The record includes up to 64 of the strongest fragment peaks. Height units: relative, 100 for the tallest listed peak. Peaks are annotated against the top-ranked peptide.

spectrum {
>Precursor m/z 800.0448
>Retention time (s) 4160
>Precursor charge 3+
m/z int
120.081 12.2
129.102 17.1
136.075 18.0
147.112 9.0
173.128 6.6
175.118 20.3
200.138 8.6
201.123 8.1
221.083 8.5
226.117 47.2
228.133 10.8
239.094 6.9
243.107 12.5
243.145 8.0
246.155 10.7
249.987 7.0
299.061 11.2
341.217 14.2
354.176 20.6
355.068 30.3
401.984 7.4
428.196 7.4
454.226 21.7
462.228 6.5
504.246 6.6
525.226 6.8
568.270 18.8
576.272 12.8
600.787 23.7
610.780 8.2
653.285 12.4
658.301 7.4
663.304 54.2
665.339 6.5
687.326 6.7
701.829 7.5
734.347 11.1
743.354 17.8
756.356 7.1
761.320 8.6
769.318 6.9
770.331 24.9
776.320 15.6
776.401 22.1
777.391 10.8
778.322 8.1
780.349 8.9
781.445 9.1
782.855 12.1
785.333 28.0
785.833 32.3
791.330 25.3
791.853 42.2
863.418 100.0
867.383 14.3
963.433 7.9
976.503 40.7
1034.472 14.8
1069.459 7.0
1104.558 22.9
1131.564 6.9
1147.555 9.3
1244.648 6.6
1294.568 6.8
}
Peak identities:
- 175.12: y1 +R
- 246.16: y2 +A
- 462.23: y4 +SE
- 576.27: y5 +N
- 663.30: y6 +S
- 863.42: y8 +SI
- 976.50: y9 +I
- 1104.56: y10 +Q
- 665.34: y12++ +PQ
- 428.20: b4
- 1069.46: b10
- 1294.57: b12 +PQ
- 354.18: internal-PQQ
- 454.23: internal-PQLD
- 525.23: internal-PDSPQ
- 568.27: internal-PQLDN
- 653.29: internal-PDSPQQ
Best candidate: MAPQLDNPDSPQQISISNSEAR
Reliability: 0.99
Modifications: none | Formula: C98H160N30O38S | Theoretical neutral mass: 2397.1231 Da | Intensity explained: 36% | Bonds covered: 10 of 21 | From protein: Laminin subunit alpha-2 (Lama2, Q60675) | Protein positions: 550-571 | Taxon: Mus musculus | Observed mass: 2397.113 Da

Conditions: This one is from Mus musculus. Digest: trypsin. The mass spectrometer used was Q Exactive HF, with HCD as the fragmentation method.